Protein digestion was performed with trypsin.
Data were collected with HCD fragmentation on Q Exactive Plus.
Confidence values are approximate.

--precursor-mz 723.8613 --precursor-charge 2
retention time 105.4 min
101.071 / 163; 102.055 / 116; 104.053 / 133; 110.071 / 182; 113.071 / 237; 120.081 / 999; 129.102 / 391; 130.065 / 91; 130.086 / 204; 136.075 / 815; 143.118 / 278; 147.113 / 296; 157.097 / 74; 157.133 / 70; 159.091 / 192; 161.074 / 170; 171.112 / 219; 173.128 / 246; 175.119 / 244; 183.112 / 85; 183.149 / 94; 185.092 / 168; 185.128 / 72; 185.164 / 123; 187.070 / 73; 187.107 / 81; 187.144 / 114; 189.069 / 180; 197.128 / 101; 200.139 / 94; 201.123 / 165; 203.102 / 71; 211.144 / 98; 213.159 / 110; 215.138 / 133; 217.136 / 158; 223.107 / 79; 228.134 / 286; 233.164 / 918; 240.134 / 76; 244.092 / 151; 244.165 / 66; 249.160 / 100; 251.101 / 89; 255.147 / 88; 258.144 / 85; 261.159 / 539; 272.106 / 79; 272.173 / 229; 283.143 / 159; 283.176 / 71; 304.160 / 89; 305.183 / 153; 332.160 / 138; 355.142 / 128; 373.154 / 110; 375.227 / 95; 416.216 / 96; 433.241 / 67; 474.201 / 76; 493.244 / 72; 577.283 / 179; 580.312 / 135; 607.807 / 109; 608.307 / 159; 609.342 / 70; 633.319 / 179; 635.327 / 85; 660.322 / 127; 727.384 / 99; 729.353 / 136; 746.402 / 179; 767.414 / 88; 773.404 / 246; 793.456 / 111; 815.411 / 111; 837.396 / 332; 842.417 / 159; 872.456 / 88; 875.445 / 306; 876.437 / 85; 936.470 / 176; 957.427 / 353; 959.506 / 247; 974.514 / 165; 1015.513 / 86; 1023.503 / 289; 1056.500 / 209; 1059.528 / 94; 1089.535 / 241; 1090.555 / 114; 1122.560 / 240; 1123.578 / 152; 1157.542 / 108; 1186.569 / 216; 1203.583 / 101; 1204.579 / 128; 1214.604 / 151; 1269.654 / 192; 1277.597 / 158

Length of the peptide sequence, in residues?
Residue count: 12.

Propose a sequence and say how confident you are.
LFYSVLM[+15.9949]SDVEK
Match confidence: 0.99

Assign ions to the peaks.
{"147.113": "y1", "375.227": "y3", "577.283": "y5", "837.396": "y7", "936.470": "y8", "1023.503": "y9", "1186.569": "y10", "261.159": "b2", "129.102": "y1-H2O", "130.086": "y1-NH3", "258.144": "y2-H2O", "660.322": "y6-CH4SO", "773.404": "y7-CH4SO", "959.506": "y9-CH4SO", "1122.560": "y10-CH4SO", "493.244": "b4-H2O", "233.164": "a2", "102.055": "imm(E)", "104.053": "imm(M)", "120.081": "imm(F)", "136.075": "imm(Y)"}

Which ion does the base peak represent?
The annotation at m/z 120.081 is imm(F), which stands for the immonium ion of phenylalanine.

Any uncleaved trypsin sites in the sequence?
No missed cleavages.

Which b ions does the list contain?
b2.